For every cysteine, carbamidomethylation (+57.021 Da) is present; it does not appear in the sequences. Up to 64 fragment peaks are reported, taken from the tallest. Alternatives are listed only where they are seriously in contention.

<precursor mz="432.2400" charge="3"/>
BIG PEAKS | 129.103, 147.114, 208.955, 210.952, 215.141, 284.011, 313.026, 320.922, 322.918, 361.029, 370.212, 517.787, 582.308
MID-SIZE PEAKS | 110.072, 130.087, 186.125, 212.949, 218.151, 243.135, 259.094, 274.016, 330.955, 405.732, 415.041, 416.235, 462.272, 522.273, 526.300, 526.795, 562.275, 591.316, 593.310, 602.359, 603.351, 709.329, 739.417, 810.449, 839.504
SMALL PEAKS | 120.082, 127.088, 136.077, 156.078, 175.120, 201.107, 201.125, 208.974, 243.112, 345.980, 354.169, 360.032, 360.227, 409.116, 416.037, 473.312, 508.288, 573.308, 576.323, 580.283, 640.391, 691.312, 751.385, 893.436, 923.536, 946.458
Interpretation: IQ[+0.9840]ELAHELAAAK
Estimated probability: 99%
PTMs: deamidation on Q2; Elemental formula: C57H95N15O19; Error: +4.1 ppm; Matched intensity: 37%; Backbone bonds with an ion: 10 of 11; Protein match: Peroxisomal membrane protein PEX14 (PEX14, O75381); Protein positions: 184-195; Order not fixed by the main ion series: none
Annotated peaks:
| m/z | ion |
|---|---|
| 110.072 | immonium H |
| 129.103 | y1-H2O |
| 130.087 | y1-NH3 |
| 147.114 | y1 |
| 201.125 | y2-NH3 |
| 215.141 | a2 |
| 218.151 | y2 |
| 243.135 | b2 |
| 354.169 | b3-H2O |
| 360.227 | y4 |
| 370.212 | y7^2 |
| 405.732 | y8^2 |
| 462.272 | y9^2 |
| 473.312 | y5 |
| 517.787 | y10-H2O^2 |
| 526.795 | y10^2 |
| 582.308 | y11-H2O^2 |
| 591.316 | y11^2 |
| 602.359 | y6 |
| 739.417 | y7 |
| 810.449 | y8 |
| 923.536 | y9 |

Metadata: Biological source: Homo sapiens. Proteolysis was carried out with trypsin. MS/MS fragmentation: HCD.